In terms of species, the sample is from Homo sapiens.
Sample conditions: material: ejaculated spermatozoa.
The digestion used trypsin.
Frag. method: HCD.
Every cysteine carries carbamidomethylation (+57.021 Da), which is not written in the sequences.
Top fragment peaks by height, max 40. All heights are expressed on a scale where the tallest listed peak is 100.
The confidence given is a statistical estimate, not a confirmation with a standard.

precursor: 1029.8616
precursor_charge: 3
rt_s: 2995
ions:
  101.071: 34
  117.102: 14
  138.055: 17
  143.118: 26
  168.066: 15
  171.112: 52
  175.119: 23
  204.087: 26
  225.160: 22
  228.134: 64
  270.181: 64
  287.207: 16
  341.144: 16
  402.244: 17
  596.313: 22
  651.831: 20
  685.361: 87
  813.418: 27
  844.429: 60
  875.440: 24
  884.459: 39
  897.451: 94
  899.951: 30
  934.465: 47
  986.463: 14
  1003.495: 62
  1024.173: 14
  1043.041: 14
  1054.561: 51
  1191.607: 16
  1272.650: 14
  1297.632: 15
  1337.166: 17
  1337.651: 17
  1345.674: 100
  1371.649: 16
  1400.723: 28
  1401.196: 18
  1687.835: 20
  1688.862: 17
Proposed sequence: GLVQPGADQHGLVQPGVDQHGLAQPGEVQR
Est. probability: 90%
Modifications: none
Calculated monoisotopic mass: 3086.5646 Da
Precursor error: -0.5 ppm
Matched intensity: 70%
Bonds covered: 12 of 29
Species: Homo sapiens
Measured neutral mass: 3086.563 Da
What each peak is: 175.119 is y1 +R; 402.244 is y3 +VQ; 685.361 is y6 +PGE; 813.418 is y7 +Q; 884.459 is y8 +A; 1054.561 is y10 +GL; 596.313 is y11^2 +H; 1687.835 is y16; 844.429 is y16^2; 1043.041 is y20^2; 1345.674 is y26^2; 171.112 is b2 +GL; 270.181 is b3 +V; 1003.495 is b10; 1400.723 is b14; 651.831 is y12-NH3^2; 899.951 is y17-NH3^2; 1337.166 is y26-NH3^2; 1401.196 is y27-NH3^2; 986.463 is b10-NH3; 143.118 is a2; 228.134 is int. VQ; 341.144 is int. PGAD; 101.071 is imm(Q)